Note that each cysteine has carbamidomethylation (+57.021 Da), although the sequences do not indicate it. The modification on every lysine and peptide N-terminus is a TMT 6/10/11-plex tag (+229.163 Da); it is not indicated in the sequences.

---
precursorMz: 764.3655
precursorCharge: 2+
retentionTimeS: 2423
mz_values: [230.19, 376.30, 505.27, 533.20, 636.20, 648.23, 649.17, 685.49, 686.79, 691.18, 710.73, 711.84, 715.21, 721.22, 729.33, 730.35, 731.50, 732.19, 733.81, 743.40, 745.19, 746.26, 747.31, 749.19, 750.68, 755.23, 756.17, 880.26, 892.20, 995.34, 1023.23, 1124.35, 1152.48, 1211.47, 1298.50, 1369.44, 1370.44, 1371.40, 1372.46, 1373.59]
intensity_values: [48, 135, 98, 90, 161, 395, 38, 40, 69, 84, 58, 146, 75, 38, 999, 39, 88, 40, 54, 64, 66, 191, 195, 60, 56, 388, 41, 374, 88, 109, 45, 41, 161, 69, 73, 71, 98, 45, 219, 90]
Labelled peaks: 376.30 = y1 | 505.27 = y2 or a3 | 533.20 = b3 | 636.20 = y3 | 648.23 = b4 | 649.17 = b4 iso1 | 745.19 = b5-18 | 747.31 = y4-18 | 755.23 = parent-18^2 | 880.26 = y5 | 892.20 = b6 | 995.34 = y6 | 1023.23 = b7 | 1152.48 = b8 | 1211.47 = y8
Sequence: SSEDDEMEK - secure
Molecular formula: C56[13C]8H104N12[15N]2O26S
Theoretical neutral mass: 1526.7176 Da
Precursor mass error: -0.8 ppm
Cleavages seen: 6 of 8
Protein match: Interactor protein for cytohesin exchange factors 1 (Ipcef1, Q5DU31)
Species: Mus musculus
Precursor neutral mass: 1526.716 Da
Stretches of unproven order: S2-E3, D5-E6

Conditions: Material from Mus musculus was analysed. Peptides were generated by digestion with trypsin. Fragment ions were generated by CID. Low-resolution MS/MS; allow 0.5 m/z on fragment masses.